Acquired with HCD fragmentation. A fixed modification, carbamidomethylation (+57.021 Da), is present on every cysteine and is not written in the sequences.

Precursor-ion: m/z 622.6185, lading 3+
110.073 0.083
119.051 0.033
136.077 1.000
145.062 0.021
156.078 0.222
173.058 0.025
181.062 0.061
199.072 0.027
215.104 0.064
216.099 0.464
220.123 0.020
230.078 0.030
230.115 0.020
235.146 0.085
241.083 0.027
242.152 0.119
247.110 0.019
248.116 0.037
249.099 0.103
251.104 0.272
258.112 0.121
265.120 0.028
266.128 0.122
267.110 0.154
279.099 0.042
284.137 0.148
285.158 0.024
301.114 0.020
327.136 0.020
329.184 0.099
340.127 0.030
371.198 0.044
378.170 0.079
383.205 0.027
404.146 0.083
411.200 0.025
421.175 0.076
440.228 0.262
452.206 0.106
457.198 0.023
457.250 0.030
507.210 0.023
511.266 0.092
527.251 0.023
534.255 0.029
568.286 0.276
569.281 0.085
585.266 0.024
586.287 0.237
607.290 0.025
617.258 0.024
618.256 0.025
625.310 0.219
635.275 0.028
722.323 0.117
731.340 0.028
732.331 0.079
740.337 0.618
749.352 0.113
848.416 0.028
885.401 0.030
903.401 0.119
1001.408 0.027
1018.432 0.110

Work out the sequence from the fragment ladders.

The precursor m/z of 622.6185 at charge 3+ translates to a neutral mass of 1864.834 Da.

Start at 19.018 (water plus a proton) and follow the y series from the C-terminus:
y1 156.078: +137.060 = H
y2 284.137: +128.059 = Q
y3 383.205: +99.068 = V
y4 440.228: +57.023 = G
y5 511.266: +71.038 = A
y6 568.286: +57.020 = G
y7 625.310: +57.024 = G
y8 740.337: +115.027 = a mass that would fit D
y9 903.401: +163.064 = Y
y10 1018.432: +115.031 = D
Subtracting the last y ion from MH+: 847.41 = a gap that this step does not resolve

Reading the b ions from the N-terminus, with a proton (1.007) as the start:
b2 216.099: +215.092 = a mass that would fit N + T, or Q + S
b3 329.184: +113.085 = L/I
b5 586.287: +257.103 = a mass that would fit A + W, or C(+57.02) + P, or E + Q
b6 749.352: +163.065 = Y
b7 848.416: +99.064 = V

From these steps alone: [gap 215.092]L[gap 257.103]YVDY[gap 115.027]GGAGVQH. L is written for L/I.

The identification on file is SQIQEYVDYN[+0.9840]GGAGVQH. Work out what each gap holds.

The gap of 215.092 is SQ, calculated 215.091.
The gap of 257.103 is QE, calculated 257.101.
The gap of 115.027 is N[+0.9840], calculated 115.027.
Calculated mass 1864.823 Da; observed 1864.834 Da.

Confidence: high, 99%
Fragment assignments: {"H immonium": 110.07, "Y immonium": 136.08, "int. N[+0.9840]G-CO": 145.06, "y1": 156.08, "int. N[+0.9840]G": 173.06, "b2-NH3": 199.07, "int. VD": 215.10, "b2": 216.10, "int. N[+0.9840]GG": 230.08, "int. QE-CO": 230.12, "int. QI": 242.15, "int. DY-CO": 251.10, "int. QE": 258.11, "y2-H2O": 266.13, "y2-NH3": 267.11, "int. DY": 279.10, "y2": 284.14, "int. GVQ": 285.16, "int. N[+0.9840]GGA": 301.11, "b3": 329.18, "int. YVD": 378.17, "y3": 383.21, "int. QEY": 421.18, "y4": 440.23, "y9++": 452.21, "int. EYVD": 507.21, "y5": 511.27, "int. IQEY": 534.26, "y6": 568.29, "b5": 586.29, "y7": 625.31, "b6-H2O": 731.34, "b6-NH3": 732.33, "y8": 740.34, "b6": 749.35, "b7": 848.42, "y9": 903.40, "y10-NH3": 1001.41, "y10": 1018.43}